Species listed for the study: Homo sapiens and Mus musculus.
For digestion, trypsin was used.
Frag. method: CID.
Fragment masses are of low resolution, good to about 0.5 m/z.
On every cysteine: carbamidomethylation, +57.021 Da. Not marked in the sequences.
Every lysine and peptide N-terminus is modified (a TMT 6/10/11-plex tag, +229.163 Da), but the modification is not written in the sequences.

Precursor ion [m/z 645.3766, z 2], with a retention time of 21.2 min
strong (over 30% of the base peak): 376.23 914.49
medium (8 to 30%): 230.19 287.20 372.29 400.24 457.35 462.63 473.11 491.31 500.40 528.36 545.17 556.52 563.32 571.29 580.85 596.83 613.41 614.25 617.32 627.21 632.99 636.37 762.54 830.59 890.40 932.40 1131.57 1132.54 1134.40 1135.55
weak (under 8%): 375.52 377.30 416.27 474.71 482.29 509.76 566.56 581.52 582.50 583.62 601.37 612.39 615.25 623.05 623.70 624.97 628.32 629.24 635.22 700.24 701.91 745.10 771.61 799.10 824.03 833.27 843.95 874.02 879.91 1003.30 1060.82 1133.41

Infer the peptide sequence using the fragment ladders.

In neutral form, the 2+ precursor at m/z 645.3766 has a mass of 1288.739 Da.

y ladder as read from the C-terminus, with water plus a proton (19.018) as the base:
y1 376.23: +357.21 = K(+229.16)
y2 491.31: +115.08 = D
y 762.54: +271.23 = maybe D + R; order not shown
y 890.40: +127.86 = maybe Q, or A + G; order not shown
From the end of the y ladder to the whole peptide (MH+): 399.35 = maybe A + V, or G + L/I, after taking off the terminal +229.16; order not shown

b series, read from the N-terminus, starting from a proton (1.007):
b1 287.20: +286.19 = G with the terminal +229.16
b2 400.24: +113.04 = L/I
b3 457.35: +57.11 = G
b4 528.36: +71.01 = A
b6 700.24: +171.88 = maybe A + T, or D + G; order not shown
b8 914.49: +214.25 = maybe D + V, or L/I + T; order not shown
(MH+ - H2O) less the final b ion: 357.25 = K(+229.16)

From b 700.24, y 491.31 and the neutral mass: 99.20 = V

That gives GLGA{171.88}VDK; these steps do not settle the rest. Leu and Ile weigh the same, so both are written L.

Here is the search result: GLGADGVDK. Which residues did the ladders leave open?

DG weighs 172.048, for the gap of 171.88.
Whole peptide: calculated 1288.739 Da, measured 1288.739.

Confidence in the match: almost certain
Annotated peaks: b8+ = 914.49, y1+ = 376.23, precursor-H2O++ = 636.37, b2+ = 400.24, b4+ = 528.36, y7+ = 890.40, b3+ = 457.35, b1+ = 287.20, y2+ = 491.31, a2+ = 372.29, y5+ = 762.54, y1+ isotope = 377.30, b6+ = 700.24